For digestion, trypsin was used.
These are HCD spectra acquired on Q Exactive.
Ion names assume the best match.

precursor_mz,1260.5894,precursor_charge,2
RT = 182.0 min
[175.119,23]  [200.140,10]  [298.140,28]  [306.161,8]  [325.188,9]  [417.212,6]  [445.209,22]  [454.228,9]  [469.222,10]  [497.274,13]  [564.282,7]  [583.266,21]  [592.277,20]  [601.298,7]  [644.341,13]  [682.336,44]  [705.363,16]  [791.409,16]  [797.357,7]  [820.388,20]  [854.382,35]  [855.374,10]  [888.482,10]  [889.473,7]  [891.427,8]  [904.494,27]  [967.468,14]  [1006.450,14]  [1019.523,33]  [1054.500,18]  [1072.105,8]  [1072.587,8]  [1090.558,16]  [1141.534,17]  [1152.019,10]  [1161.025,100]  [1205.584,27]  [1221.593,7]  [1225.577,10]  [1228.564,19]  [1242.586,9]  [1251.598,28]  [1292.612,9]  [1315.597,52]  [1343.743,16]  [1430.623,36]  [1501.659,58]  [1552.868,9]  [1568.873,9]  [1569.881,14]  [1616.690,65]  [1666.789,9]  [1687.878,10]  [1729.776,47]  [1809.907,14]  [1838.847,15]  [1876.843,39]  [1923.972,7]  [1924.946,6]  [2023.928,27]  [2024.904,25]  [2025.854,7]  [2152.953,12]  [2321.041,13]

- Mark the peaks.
  175.119 → y1+
306.161 → y2+
469.222 → y3+
583.266 → y4+
682.336 → y5+
797.357 → y6+
854.382 → y7+
967.468 → y8+
1054.500 → y9+
1141.534 → y10+
1228.564 → y11+
1315.597 → y12+
1430.623 → y13+
1501.659 → y14+
1616.690 → y15+
1729.776 → y16+
1876.843 → y17+
2152.953 → y19+
2321.041 → y21+
1161.025 → y21++
200.140 → b2+
497.274 → b5+
644.341 → b6+
791.409 → b7+
904.494 → b8+
1019.523 → b9+
1090.558 → b10+
1205.584 → b11+
1292.612 → b12+
1666.789 → b16+
1838.847 → b18+
1152.019 → y21-H2O++
298.140 → internal PAE
445.209 → internal PAEF
592.277 → internal PAEFF
705.363 → internal PAEFFL

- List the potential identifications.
  AKPAEFFLDADSSSSLGDVNYMR - 99%

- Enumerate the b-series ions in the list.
  b2, b5, b6, b7, b8, b9, b10, b11, b12, b16 and b18.

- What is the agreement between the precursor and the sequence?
  Referenced to the computed m/z of 1260.5892, the error is +0.2 ppm.

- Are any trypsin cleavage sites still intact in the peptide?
  None.

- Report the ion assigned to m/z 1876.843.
  The signal at m/z 1876.843 corresponds to y17+, namely the last 17 residues (FLDADSSSSLGDVNYMR), charge 1+.